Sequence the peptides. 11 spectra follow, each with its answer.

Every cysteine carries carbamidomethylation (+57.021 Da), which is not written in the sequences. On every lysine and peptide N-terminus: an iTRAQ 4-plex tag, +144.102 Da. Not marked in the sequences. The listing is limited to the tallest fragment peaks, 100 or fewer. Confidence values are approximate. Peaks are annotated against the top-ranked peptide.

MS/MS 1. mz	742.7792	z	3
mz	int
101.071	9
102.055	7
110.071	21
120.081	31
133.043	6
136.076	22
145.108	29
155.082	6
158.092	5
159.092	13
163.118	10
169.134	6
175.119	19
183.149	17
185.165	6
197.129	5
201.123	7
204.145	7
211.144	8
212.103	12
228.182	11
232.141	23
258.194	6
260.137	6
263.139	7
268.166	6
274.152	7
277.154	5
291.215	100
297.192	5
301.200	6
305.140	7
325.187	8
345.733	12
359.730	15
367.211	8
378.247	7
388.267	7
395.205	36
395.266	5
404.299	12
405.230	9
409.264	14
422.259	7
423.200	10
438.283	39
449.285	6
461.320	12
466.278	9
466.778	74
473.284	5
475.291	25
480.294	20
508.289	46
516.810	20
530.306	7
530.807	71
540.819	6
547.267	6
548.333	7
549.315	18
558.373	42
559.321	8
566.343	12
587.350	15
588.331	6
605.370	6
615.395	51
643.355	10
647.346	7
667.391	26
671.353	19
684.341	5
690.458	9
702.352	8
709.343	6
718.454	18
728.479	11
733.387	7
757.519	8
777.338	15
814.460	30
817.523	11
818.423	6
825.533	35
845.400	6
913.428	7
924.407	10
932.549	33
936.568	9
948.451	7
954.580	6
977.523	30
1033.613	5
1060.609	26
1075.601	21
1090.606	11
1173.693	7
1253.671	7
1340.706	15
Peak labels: y1 +K at 291.215 | y2 +I at 404.299 | y3 +G at 461.320 | y4 +P at 558.373 | y5 +G at 615.395 | y6 +L at 728.479 | y7 +P at 825.533 | y8 +E at 954.580 | b3 +KMG at 605.370 | b4 +L at 718.454 | b4++ at 359.730 | b5 +V at 817.523 | b5++ at 409.264 | b6 +D at 932.549 | b6++ at 466.778 | b7 +Q at 1060.609 | b7++ at 530.807 | b8 +L at 1173.693 | b8++ at 587.350 | y8-H2O at 936.568 | a4 at 690.458 | internal GPG at 212.103 | internal PLG at 268.166 | internal LGPG at 325.187 | Q immonium at 101.071 | E immonium at 102.055 | tag ion at 145.108
Putative peptide: KMGLVDQLVEPLGPGIK (very strong, 99%)

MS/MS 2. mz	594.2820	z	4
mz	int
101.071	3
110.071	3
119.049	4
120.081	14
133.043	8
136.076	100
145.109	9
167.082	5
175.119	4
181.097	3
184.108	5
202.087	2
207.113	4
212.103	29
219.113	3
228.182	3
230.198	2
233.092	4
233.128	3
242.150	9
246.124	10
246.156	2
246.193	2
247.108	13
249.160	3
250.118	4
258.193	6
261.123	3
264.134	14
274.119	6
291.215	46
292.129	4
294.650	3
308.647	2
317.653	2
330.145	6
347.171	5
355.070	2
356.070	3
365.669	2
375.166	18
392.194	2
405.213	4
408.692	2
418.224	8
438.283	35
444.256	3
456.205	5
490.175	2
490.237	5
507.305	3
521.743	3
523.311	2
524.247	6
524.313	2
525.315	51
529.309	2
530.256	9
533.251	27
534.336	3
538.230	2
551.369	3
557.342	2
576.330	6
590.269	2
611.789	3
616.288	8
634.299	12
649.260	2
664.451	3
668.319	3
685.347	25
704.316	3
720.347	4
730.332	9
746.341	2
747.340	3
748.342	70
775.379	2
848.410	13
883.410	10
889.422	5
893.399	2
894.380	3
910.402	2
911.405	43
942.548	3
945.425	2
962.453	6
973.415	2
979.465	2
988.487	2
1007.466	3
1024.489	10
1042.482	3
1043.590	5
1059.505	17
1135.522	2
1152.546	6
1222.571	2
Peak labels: y1 +K at 291.215 | y2 +F at 438.283 | y3 +S at 525.315 | y4 +C at 685.347 | y5 +Y at 848.410 | y6 +N at 962.453 | y7 +P at 1059.505 | y7++ at 530.256 | y8 +Y at 1222.571 | y8++ at 611.789 | b1 +I at 258.193 | b2 +C at 418.224 | b3 +D at 533.251 | b4 +T at 634.299 | b5 +N at 748.342 | b6 +Y at 911.405 | b7 +I at 1024.489 | b8 +Q at 1152.546 | y3-H2O at 507.305 | y4-NH3 at 668.319 | y6-NH3 at 945.425 | y7-NH3 at 1042.482 | y7-NH3++ at 521.743 | b4-H2O at 616.288 | b5-H2O at 730.332 | b6-H2O at 893.399 | b6-NH3 at 894.380 | b7-NH3 at 1007.466 | b8-NH3 at 1135.522 | a1 at 230.198 | a5 at 720.347 | a6 at 883.410 | internal PN-CO at 184.108 | internal PN at 212.103 | internal YP-CO at 233.128 | internal IQ at 242.150 | internal YP at 261.123 | internal QY-CO at 264.134 | internal QY at 292.129 | internal YPN at 375.166 | internal YIQ at 405.213 | internal YPNY at 538.230 | Q immonium at 101.071 | F immonium at 120.081 | C(cam) immonium at 133.043 | Y immonium at 136.076 | tag ion at 145.109
Putative peptide: ICDTNYIQYPNYCSFK (very strong, 99%)

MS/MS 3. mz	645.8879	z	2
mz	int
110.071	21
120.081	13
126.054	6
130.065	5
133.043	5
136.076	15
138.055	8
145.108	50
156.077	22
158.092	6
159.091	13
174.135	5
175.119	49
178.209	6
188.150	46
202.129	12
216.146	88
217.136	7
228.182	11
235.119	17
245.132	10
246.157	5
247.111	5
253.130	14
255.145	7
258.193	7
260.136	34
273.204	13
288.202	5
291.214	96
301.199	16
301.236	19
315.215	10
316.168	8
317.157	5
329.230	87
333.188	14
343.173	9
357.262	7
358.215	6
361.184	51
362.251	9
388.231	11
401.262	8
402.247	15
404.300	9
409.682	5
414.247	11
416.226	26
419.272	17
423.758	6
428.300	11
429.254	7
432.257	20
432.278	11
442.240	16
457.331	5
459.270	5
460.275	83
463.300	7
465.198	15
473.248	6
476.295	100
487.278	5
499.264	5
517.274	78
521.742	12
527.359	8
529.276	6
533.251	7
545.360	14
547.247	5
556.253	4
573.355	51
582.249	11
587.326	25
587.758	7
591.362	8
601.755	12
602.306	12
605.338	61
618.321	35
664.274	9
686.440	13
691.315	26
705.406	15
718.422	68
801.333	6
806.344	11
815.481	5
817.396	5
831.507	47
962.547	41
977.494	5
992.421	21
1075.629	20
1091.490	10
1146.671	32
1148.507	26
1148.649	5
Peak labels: y1 +K at 291.214 | y2 +Q at 419.272 | y3 +G at 476.295 | y4 +E at 605.338 | y5 +L at 718.422 | y6 +L at 831.507 | y7 +M at 962.547 | y8 +I at 1075.629 | b1 +A at 216.146 | b2 +I at 329.230 | b3 +M at 460.275 | b4 +L at 573.355 | b5 +L at 686.440 | b6 +E at 815.481 | y1-H2O at 273.204 | y2-H2O at 401.262 | y2-NH3 at 402.247 | y3-NH3 at 459.270 | y4-H2O at 587.326 | a1 at 188.150 | a2 at 301.236 | a3 at 432.278 | a4 at 545.360 | internal IM-CO at 217.136 | internal IM at 245.132 | internal IML at 358.215 | tag ion at 145.108
Putative peptide: AIMLLEGQK (very strong, 99%)

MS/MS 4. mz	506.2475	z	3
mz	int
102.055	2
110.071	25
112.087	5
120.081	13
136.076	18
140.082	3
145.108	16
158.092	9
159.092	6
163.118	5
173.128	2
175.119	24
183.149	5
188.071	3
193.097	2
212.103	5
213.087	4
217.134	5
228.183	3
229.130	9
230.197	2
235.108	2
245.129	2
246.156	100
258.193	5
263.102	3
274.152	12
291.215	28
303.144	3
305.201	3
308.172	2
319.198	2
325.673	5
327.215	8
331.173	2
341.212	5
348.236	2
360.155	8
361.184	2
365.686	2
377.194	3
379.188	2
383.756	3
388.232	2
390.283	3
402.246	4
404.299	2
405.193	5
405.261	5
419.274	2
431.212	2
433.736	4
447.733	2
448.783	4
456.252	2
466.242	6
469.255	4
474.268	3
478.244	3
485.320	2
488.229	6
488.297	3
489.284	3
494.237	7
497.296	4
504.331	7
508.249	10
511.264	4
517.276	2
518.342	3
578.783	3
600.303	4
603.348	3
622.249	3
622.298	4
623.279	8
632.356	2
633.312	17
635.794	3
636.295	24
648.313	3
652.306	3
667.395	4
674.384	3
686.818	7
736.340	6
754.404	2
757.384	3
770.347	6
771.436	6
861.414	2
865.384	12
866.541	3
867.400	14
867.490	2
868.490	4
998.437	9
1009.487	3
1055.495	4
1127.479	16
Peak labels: y1 +R at 175.119 | y2 +A at 246.156 | y3 +D at 361.184 | y4 +F at 508.249 | y5 +D at 623.279 | y6 +F at 770.347 | y7 +P at 867.400 | y10++ +GYR at 622.298 | b1 +E at 274.152 | b2 +G at 331.173 | b3 +Y at 494.237 | b4++ +R at 325.673 | b6++ +PF at 447.733 | b7 +D at 1009.487 | b8++ +F at 578.783 | b9++ +D at 636.295 | y1-NH3 at 158.092 | y2-NH3 at 229.130 | b4-NH3 at 633.312 | b5-NH3++ at 365.686 | a3 at 466.242 | internal PF-CO at 217.134 | internal FD-CO at 235.108 | internal PF at 245.129 | internal FD at 263.102 | internal PFD at 360.155 | internal GYR at 377.194 | internal PFDFD at 622.249 | E immonium at 102.055 | R-NH3 immonium at 112.087 | F immonium at 120.081 | Y immonium at 136.076 | tag ion at 145.108
Putative peptide: EGYRPFDFDAR (very strong, 99%)

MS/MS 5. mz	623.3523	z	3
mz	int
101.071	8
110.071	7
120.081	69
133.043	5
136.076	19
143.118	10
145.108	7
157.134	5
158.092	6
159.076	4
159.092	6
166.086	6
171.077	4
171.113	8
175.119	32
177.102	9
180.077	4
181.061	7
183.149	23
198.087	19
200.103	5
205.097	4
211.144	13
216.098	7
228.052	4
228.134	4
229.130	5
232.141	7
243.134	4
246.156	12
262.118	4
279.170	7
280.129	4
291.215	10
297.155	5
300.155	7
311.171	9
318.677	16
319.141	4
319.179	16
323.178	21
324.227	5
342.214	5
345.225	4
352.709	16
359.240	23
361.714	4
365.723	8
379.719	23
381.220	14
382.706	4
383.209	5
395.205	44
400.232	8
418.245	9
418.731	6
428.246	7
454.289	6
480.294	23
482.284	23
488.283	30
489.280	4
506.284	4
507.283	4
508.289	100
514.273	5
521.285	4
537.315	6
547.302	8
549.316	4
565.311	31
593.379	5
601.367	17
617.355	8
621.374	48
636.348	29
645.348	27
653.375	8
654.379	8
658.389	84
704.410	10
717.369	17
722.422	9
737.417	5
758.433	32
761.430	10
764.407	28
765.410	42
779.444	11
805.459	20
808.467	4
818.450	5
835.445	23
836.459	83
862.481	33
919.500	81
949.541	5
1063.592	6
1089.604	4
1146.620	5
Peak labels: y1 +R at 175.119 | y2 +A at 246.156 | y3 +L at 359.240 | y4 +E at 488.283 | y5 +L at 601.367 | y6 +G at 658.389 | y7 +F at 805.459 | y8 +G at 862.481 | y9 +G at 919.500 | y11 +GL at 1089.604 | y12 +G at 1146.620 | b1 +S at 232.141 | b2 +Y at 395.205 | b3 +I at 508.289 | b4 +I at 621.374 | b5 +T at 722.422 | b6 +G at 779.444 | b7 +G at 836.459 | b8 +L at 949.541 | b10 +GG at 1063.592 | y1-NH3 at 158.092 | y2-NH3 at 229.130 | y3-NH3 at 342.214 | b5-H2O at 704.410 | b6-H2O at 761.430 | b7-H2O at 818.450 | a3 at 480.294 | a4 at 593.379 | a7 at 808.467 | prec-H2O+++ at 617.355 | internal GL-CO at 143.118 | internal TG at 159.076 | internal GL at 171.113 | internal GF-CO at 177.102 | internal TGG-H2O at 198.087 | internal GF at 205.097 | internal TGG at 216.098 | internal GGL at 228.134 | internal LE at 243.134 | internal GGF at 262.118 | internal GLE at 300.155 | internal GGFG at 319.141 | F immonium at 120.081 | Y immonium at 136.076 | tag ion at 145.108
Putative peptide: SYIITGGLGGFGLELAR (very strong, 99%)

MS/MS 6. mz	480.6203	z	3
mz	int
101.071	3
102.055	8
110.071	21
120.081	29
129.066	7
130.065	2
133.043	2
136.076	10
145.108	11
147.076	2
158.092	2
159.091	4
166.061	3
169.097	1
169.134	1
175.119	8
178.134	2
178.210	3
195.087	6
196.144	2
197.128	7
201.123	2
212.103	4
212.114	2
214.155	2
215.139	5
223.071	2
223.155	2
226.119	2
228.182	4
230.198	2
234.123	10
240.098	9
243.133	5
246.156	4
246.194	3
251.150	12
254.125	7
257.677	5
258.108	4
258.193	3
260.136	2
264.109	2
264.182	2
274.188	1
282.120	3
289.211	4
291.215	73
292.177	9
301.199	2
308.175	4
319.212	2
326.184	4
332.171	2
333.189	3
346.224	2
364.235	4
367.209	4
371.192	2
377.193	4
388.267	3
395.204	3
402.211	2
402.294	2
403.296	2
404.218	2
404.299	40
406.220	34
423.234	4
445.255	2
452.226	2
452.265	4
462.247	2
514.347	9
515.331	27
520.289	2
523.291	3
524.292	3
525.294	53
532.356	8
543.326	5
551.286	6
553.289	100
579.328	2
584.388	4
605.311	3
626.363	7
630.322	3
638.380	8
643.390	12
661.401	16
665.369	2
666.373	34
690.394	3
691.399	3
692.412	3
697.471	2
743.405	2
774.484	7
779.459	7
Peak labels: y1 +K at 291.215 | y2 +I at 404.299 | y3 +Q at 532.356 | y4 +E at 661.401 | y5 +I at 774.484 | b1 +F at 292.177 | b2 +N at 406.220 | b3 +F at 553.289 | b4 +I at 666.373 | b5 +I at 779.459 | y1-NH3 at 274.188 | y3-H2O at 514.347 | y3-NH3 at 515.331 | y4-H2O at 643.390 | a1 at 264.182 | a3 at 525.294 | a4 at 638.380 | internal IE-CO at 215.139 | internal EQ-H2O at 240.098 | internal IE at 243.133 | internal EQ at 258.108 | internal IEQ at 371.192 | Q immonium at 101.071 | E immonium at 102.055 | F immonium at 120.081 | tag ion at 145.108
Putative peptide: FNFIIEQIK (very strong, 99%)

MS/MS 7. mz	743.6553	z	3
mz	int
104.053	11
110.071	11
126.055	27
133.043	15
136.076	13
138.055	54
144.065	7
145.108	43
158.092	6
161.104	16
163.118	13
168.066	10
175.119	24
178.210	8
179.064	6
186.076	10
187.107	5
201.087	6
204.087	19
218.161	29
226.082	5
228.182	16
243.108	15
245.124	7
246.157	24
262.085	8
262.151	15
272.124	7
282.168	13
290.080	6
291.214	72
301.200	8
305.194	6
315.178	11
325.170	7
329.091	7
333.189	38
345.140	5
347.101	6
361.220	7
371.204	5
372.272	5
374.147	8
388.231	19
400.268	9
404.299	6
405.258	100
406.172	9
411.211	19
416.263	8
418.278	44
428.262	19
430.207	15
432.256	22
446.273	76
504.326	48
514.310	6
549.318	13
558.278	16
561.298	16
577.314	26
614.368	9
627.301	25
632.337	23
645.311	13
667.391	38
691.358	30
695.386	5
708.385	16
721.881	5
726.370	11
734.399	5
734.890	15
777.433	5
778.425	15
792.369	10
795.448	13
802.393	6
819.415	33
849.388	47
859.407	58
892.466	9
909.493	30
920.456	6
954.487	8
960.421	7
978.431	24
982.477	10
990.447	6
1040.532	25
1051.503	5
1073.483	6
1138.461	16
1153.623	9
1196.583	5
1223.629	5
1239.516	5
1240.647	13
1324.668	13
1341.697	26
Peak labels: y1 +R at 175.119 | y2 +S at 262.151 | y3 +V at 361.220 | y4 +A at 432.256 | y5 +E at 561.298 | y6 +A at 632.337 | y7 +C at 792.369 | y8 +G at 849.388 | y9 +E at 978.431 | y10 +C at 1138.461 | y11 +T at 1239.516 | b1 +H at 282.168 | b2 +E at 411.211 | b3 +F at 558.278 | b4 +S at 645.311 | b6 +VD at 859.407 | b6++ at 430.207 | b7 +M at 990.447 | y1-NH3 at 158.092 | y2-NH3 at 245.124 | y9-H2O at 960.421 | b4-H2O at 627.301 | b5-H2O at 726.370 | b8-H2O at 1073.483 | internal AEA at 272.124 | internal CEG-H2O at 329.091 | internal CEG at 347.101 | M immonium at 104.053 | H immonium at 110.071 | C(cam) immonium at 133.043 | tag ion at 145.108
Putative peptide: HEFSVDMTCEGCAEAVSR (very strong, 99%)

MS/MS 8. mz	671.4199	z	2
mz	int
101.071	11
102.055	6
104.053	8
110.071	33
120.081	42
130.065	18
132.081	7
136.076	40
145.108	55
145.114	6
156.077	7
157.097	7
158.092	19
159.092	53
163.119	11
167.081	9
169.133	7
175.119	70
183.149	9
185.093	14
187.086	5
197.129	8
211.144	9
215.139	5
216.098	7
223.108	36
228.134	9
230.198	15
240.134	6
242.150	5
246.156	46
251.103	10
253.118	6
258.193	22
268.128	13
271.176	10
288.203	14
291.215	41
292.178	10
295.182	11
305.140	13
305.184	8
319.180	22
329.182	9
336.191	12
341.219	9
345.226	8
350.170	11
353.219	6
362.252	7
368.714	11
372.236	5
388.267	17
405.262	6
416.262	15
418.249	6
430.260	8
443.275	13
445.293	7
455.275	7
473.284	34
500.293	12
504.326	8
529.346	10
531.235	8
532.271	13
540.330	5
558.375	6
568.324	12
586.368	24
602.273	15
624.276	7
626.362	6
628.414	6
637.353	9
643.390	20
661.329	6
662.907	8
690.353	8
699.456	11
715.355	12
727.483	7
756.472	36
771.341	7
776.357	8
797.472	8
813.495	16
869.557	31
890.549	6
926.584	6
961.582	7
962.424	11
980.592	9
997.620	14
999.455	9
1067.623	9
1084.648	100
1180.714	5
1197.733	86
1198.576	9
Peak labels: y1 +R at 175.119 | y2 +L at 288.203 | y3 +Q at 416.262 | y4 +L at 529.346 | y5 +N at 643.390 | y6 +L at 756.472 | y7 +L at 869.557 | y8 +Q at 997.620 | y9 +S at 1084.648 | b1 +L at 258.193 | b2 +S at 345.226 | b3 +Q at 473.284 | b4 +L at 586.368 | b5 +L at 699.456 | b6 +N at 813.495 | b7 +L at 926.584 | y1-NH3 at 158.092 | y2-NH3 at 271.176 | y5-NH3 at 626.362 | y8-NH3 at 980.592 | y9-NH3 at 1067.623 | b3-H2O at 455.275 | a1 at 230.198 | a3 at 445.293 | a4 at 558.375 | prec-NH3++ at 662.907 | internal SQL at 329.182 | internal LLN at 341.219 | Q immonium at 101.071 | tag ion at 145.108
Putative peptide: LSQLLNLQLR (very strong, 99%)

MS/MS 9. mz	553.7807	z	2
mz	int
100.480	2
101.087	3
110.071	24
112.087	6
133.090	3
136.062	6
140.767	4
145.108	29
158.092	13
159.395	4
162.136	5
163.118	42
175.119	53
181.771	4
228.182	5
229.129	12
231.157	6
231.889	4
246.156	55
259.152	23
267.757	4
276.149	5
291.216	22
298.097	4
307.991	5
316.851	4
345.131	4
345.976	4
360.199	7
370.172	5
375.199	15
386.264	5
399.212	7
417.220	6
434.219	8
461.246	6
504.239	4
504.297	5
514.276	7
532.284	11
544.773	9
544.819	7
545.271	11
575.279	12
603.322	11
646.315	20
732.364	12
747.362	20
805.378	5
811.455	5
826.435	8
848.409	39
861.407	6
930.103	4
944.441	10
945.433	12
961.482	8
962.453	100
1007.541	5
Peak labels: y1 +R at 175.119 | y2 +A at 246.156 | y3 +E at 375.199 | y4 +E at 504.239 | y5 +A at 575.279 | y6 +A at 646.315 | y7 +T at 747.362 | y8 +T at 848.409 | b1 +N at 259.152 | b2 +T at 360.199 | b3 +T at 461.246 | b4 +A at 532.284 | b5 +A at 603.322 | b6 +E at 732.364 | b7 +E at 861.407 | y1-NH3 at 158.092 | y2-NH3 at 229.129 | b4-H2O at 514.276 | a1 at 231.157 | prec-H2O++ at 544.773 | prec-NH3++ at 545.271 | R-NH3 immonium at 112.087 | tag ion at 145.108
Putative peptide: NTTAAEEAR (very strong, 99%)

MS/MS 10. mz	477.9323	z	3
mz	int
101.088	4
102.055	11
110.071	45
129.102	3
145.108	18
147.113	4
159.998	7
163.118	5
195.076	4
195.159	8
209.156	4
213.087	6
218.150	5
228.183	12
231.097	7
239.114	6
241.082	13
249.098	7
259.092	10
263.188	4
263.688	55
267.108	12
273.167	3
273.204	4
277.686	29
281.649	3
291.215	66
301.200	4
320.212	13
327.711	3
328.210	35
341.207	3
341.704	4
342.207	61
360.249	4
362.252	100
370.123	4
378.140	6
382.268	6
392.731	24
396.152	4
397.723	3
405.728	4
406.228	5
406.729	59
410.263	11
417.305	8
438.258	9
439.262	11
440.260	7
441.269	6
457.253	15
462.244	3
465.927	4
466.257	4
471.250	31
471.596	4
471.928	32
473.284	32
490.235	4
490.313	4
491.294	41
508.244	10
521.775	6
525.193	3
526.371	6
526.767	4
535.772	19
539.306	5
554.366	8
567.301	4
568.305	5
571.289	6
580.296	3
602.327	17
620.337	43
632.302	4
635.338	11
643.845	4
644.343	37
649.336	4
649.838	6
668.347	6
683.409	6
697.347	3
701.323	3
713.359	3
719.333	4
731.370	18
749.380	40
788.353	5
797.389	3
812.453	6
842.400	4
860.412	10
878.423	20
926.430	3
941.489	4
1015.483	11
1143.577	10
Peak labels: y1 +K at 291.215 | y2 +A at 362.252 | y3 +E at 491.294 | y4 +E at 620.337 | y5 +E at 749.380 | y6 +E at 878.423 | y7 +H at 1015.483 | y7++ at 508.244 | b1 +K at 417.305 | b1++ at 209.156 | b2 +H at 554.366 | b2++ at 277.686 | b3 +E at 683.409 | b3++ at 342.207 | b4 +E at 812.453 | b4++ at 406.729 | b5 +E at 941.489 | b5++ at 471.250 | b6++ +E at 535.772 | b7++ +A at 571.289 | y1-H2O at 273.204 | y3-H2O at 473.284 | y4-H2O at 602.327 | y5-H2O at 731.370 | y6-H2O at 860.412 | b4-H2O++ at 397.723 | b5-H2O++ at 462.244 | b6-H2O++ at 526.767 | a2 at 526.371 | prec-H2O+++ at 471.928 | internal EE-CO at 231.097 | internal HE-CO at 239.114 | internal EE-H2O at 241.082 | internal HE-H2O at 249.098 | internal EE at 259.092 | internal HE at 267.108 | internal HEE-H2O at 378.140 | internal HEE at 396.152 | internal HEEE at 525.193 | E immonium at 102.055 | H immonium at 110.071 | tag ion at 145.108
Putative peptide: KHEEEEAK (very strong, 99%)

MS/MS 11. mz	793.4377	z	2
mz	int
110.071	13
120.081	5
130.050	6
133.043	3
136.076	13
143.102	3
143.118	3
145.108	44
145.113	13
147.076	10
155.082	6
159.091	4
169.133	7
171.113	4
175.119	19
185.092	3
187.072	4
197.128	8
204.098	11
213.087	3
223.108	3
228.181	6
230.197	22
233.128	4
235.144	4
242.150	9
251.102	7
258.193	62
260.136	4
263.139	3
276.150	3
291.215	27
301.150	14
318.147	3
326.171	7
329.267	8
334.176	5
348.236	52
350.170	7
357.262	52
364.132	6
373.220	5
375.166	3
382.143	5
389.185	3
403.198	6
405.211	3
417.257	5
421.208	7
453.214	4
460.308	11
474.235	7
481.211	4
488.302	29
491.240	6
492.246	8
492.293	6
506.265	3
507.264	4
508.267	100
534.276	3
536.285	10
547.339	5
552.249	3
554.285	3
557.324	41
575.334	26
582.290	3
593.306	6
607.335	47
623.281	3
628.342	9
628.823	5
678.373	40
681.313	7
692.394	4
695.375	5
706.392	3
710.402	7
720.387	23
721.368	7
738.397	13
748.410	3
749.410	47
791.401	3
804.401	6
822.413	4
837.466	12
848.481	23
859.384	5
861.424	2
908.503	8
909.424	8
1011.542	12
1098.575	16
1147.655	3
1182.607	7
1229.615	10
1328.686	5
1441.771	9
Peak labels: y1 +K at 291.215 | y2 +G at 348.236 | y3 +C at 508.267 | y4 +V at 607.335 | y5 +A at 678.373 | y6 +A at 749.410 | y7 +V at 848.481 | y8 +Y at 1011.542 | y9 +S at 1098.575 | y10 +M at 1229.615 | y11 +V at 1328.686 | b1 +L at 258.193 | b2 +V at 357.262 | b3 +M at 488.302 | b4 +S at 575.334 | b5 +Y at 738.397 | b6 +V at 837.466 | b7 +A at 908.503 | y3-NH3 at 491.240 | b4-H2O at 557.324 | b5-H2O at 720.387 | a1 at 230.197 | a2 at 329.267 | a3 at 460.308 | a4 at 547.339 | a5 at 710.402 | internal VA-CO at 143.118 | internal VA at 171.113 | internal SY-CO at 223.108 | internal YV-CO at 235.144 | internal VAA at 242.150 | internal SY at 251.102 | internal YV at 263.139 | internal VMS at 318.147 | internal YVA at 334.176 | internal SYV at 350.170 | internal MSY-H2O at 364.132 | internal MSY at 382.143 | internal YVAA at 405.211 | internal SYVA at 421.208 | internal VMSY at 481.211 | C(cam) immonium at 133.043 | Y immonium at 136.076 | tag ion at 145.108
Putative peptide: LVMSYVAAVCGK (very strong, 99%)

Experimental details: In terms of species, the sample is from Mus musculus. Sample conditions: material: sperm; itraq mix: Cmtm4 knockout and wild type. The digestion used trypsin. Instrument: Q Exactive.